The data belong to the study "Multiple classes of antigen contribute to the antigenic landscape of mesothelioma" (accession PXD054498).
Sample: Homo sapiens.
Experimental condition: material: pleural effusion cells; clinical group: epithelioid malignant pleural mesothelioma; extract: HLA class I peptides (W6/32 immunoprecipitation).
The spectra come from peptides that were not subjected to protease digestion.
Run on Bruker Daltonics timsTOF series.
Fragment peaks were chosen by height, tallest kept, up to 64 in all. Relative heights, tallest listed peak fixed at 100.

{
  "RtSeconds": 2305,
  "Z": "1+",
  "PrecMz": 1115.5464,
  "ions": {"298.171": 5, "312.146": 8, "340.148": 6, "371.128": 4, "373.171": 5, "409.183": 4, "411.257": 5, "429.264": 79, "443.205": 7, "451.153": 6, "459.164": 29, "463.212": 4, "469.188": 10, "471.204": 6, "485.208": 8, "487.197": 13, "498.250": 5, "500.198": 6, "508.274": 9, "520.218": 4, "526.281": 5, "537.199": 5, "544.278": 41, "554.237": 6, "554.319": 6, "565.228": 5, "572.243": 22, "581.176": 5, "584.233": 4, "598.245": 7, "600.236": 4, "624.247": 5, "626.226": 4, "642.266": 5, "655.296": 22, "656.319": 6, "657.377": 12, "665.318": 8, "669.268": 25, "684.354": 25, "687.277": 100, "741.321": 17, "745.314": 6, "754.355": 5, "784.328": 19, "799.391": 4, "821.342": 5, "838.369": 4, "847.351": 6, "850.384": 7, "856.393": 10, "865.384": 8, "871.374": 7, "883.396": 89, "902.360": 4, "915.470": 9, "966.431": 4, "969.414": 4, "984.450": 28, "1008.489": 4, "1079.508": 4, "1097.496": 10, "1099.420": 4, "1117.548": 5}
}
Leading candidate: AEEELDPVTL
Estimated probability: 0.99
Not ruled out: -
Molecular formula: C48H78N10O20
Calculated mass: 1114.5394 Da
Explained intensity: 63%
Backbone bonds with an ion: 7 of 9
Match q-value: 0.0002
Order not shown by the fragments: A1-E2
Annotation: 429.264 (y4), 544.278 (y5), 657.377 (y6), 915.470 (y8), 459.164 (b4), 572.243 (b5), 687.277 (b6), 784.328 (b7), 883.396 (b8), 984.450 (b9), 411.257 (y4-H2O), 526.281 (y5-H2O), 554.237 (b5-H2O), 669.268 (b6-H2O), 865.384 (b8-H2O), 966.431 (b9-H2O), 1097.496 (prec-H2O), 298.171 (int(PVT)), 487.197 (int(EELD))